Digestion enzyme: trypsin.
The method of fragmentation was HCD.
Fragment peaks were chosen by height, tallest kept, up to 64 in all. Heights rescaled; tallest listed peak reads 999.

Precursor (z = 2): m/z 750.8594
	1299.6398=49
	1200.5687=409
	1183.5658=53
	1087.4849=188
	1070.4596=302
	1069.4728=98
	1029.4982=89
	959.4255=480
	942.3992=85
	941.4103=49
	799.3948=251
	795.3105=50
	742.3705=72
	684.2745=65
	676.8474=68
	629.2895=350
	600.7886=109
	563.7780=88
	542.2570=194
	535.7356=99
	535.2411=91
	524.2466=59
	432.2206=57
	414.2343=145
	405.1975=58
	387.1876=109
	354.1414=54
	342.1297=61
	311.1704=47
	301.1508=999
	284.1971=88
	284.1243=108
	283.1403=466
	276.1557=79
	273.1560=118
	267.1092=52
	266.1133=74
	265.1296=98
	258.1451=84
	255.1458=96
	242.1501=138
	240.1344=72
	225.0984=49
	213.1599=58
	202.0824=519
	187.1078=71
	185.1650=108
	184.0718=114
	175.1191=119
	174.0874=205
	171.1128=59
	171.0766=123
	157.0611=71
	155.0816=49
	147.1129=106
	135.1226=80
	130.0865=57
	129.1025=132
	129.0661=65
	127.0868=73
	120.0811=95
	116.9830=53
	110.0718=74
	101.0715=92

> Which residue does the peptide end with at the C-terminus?
It is lysine (K).

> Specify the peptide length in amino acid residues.
The peptide is 13 residues long.

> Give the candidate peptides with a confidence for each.
NSVLQC[Carbamidomethyl]GISHEEK (very high)

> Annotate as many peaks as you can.
101.0715 -> imm Q | 110.0718 -> imm H | 129.1025 -> y1-H2O | 130.0865 -> y1-NH3 | 147.1129 -> y1 | 171.1128 -> internal GI | 174.0874 -> a2 | 184.0718 -> b2-H2O | 185.1650 -> internal VL-CO | 187.1078 -> internal SV | 202.0824 -> b2 | 213.1599 -> internal VL | 225.0984 -> internal SH | 242.1501 -> internal LQ | 258.1451 -> y2-H2O | 267.1092 -> internal HE | 273.1560 -> a3 | 276.1557 -> y2 | 283.1403 -> b3-H2O | 284.1243 -> b3-NH3 | 301.1508 -> b3 | 354.1414 -> internal SHE | 387.1876 -> y3-H2O | 405.1975 -> y3 | 414.2343 -> b4 | 524.2466 -> y4-H2O | 535.2411 -> y9-H2O++ | 535.7356 -> y9-NH3++ | 542.2570 -> y4 | 600.7886 -> y10++ | 629.2895 -> y5 | 742.3705 -> y6 | 799.3948 -> y7 | 941.4103 -> y8-H2O | 942.3992 -> y8-NH3 | 959.4255 -> y8 | 1069.4728 -> y9-H2O | 1070.4596 -> y9-NH3 | 1087.4849 -> y9 | 1200.5687 -> y10 | 1299.6398 -> y11

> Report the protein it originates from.
AMP deaminase 1 (Ampd1, Q3V1D3), residues 683 to 695.

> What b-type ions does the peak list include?
b2, b3 and b4.

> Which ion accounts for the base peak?
The ion observed at m/z 301.1508 is b3. It represents the first 3 residues (NSV), charge 1+.